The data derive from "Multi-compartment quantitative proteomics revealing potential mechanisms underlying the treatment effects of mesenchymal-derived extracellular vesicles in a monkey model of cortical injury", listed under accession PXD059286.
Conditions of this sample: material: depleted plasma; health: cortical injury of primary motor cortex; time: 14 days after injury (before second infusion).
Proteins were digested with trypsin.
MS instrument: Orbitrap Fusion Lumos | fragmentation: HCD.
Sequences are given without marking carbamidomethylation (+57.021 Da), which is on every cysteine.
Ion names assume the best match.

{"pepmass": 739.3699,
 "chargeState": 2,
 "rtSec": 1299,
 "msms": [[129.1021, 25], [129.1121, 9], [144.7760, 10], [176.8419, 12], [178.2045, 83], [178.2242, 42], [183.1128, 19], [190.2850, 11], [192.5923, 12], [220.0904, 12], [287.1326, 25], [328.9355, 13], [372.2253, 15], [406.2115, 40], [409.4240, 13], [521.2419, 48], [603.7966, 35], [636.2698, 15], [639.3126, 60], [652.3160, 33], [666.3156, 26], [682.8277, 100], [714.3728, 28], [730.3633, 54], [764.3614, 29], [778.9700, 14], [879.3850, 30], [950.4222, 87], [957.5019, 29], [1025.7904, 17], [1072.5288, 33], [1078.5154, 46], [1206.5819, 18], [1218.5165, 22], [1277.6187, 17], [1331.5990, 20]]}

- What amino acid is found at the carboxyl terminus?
  Lysine, written K.

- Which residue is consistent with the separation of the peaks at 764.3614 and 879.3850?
  Spacing 115.0236 -> aspartate (D), residue mass 115.0269.

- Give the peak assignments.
  * 406.21 = y3
* 521.24 = y4
* 636.27 = y5
* 764.36 = y6
* 879.39 = y7
* 950.42 = y8
* 1078.52 = y9
* 1206.58 = y11
* 603.80 = y11++
* 1277.62 = y12
* 639.31 = y12++
* 682.83 = y13++
* 714.37 = b8
* 957.50 = b10
* 1072.53 = b11
* 666.32 = b13++
* 129.10 = y1-H2O
* 183.11 = b2-H2O
* 730.36 = p-H2O++

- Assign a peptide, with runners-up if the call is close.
  ISAGAKADKDDCVK, probability 99%

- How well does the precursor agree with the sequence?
  The calculated m/z equals 739.3694; accordingly, the error equals +0.7 ppm.